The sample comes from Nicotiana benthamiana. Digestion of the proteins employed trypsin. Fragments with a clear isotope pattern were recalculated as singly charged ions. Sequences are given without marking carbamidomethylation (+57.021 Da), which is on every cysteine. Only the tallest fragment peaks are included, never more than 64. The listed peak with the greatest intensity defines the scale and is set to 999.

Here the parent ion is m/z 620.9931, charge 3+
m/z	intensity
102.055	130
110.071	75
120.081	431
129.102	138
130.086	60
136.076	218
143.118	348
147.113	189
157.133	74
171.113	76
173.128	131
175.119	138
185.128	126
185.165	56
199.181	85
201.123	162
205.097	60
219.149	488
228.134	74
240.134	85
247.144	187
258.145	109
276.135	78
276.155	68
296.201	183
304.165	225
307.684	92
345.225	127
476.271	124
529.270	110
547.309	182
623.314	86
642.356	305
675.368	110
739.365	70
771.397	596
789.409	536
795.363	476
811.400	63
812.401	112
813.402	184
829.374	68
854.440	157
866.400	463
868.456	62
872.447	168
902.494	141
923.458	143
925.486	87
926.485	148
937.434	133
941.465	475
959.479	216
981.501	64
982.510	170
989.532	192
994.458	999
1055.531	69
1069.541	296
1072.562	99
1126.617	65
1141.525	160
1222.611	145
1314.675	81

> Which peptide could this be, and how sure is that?
SRVEGLETSLNQATVEK
Reliability: 0.99
Could also be: none

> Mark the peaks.
b7 771.397, y7 789.409, b9-H2O 941.465, b6 642.356, b9 959.479, y9 989.532, y1 147.113, y5 547.309, b8 872.447, b8-H2O 854.440, y8 902.494, y1-H2O 129.102, imm(E) 102.055, y4 476.271, y6 675.368, b5 529.270, y2-H2O 258.145, b10 1072.562, b12 1314.675, b10-NH3 1055.531, y2 276.155, y1-NH3 130.086

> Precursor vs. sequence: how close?
The computed m/z is 620.9936; the error is therefore -0.8 ppm.